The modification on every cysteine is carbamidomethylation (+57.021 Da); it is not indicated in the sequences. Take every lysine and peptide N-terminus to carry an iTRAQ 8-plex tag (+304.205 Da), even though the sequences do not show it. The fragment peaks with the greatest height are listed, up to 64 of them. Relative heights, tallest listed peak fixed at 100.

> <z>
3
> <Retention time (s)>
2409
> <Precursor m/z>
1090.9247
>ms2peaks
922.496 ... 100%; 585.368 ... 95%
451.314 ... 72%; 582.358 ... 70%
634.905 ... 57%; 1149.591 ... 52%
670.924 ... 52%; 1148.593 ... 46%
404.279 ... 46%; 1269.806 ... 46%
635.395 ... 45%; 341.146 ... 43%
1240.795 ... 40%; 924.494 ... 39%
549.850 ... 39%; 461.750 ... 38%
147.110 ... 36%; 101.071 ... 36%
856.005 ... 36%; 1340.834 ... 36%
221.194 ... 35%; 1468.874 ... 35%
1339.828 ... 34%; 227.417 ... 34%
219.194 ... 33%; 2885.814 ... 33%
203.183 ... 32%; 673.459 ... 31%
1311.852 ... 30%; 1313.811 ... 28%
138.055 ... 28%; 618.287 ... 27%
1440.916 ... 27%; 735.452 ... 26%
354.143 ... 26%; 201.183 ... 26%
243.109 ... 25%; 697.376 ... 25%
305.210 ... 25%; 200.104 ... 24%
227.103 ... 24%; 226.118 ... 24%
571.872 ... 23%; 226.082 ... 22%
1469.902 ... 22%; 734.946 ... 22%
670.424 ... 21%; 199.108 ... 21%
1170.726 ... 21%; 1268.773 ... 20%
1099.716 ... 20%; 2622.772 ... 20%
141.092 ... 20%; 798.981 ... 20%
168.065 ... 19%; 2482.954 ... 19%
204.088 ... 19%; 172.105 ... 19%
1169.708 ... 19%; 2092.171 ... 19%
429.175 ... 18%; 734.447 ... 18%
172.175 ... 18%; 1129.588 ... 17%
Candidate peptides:
* VLRPQVTAVAQQNQGEVPEPQDMK - 99%
Mods: only the fixed ones
Calculated mass: 3269.7652 Da
Precursor mass error: -3.9 ppm
Explained intensity: 45%
Cleavages seen: 12 of 23
Precursor neutral mass: 3269.752 Da
Annotation: y5+ = 922.496, b8++ = 585.368, y1+ = 451.314, y2+ = 582.358, b9++ = 634.905, y7+ 13C = 1149.591, y7+ = 1148.593, b1+ = 404.279, int. PQD = 341.146, b7++ = 549.850, y5++ = 461.750, imm Q = 101.071, b10+ 13C = 1340.834, b10+ = 1339.828, b3+ = 673.459, b11++ 13C2 = 735.452, y3+ = 697.376, whole tag = 305.210, b11++ 13C = 734.946, b10++ = 670.424, b8+ = 1169.708, b11++ = 734.447

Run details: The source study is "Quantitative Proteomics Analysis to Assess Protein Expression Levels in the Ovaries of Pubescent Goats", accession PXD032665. The origin of the sample is Capra hircus. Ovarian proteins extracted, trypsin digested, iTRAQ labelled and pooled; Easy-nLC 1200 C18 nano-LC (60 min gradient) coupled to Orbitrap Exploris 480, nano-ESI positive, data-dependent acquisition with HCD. The sample: strain: Anhui white goat; material: ovary; itraq mix: prepubertal and pubertal ovaries. The proteins were cleaved with trypsin.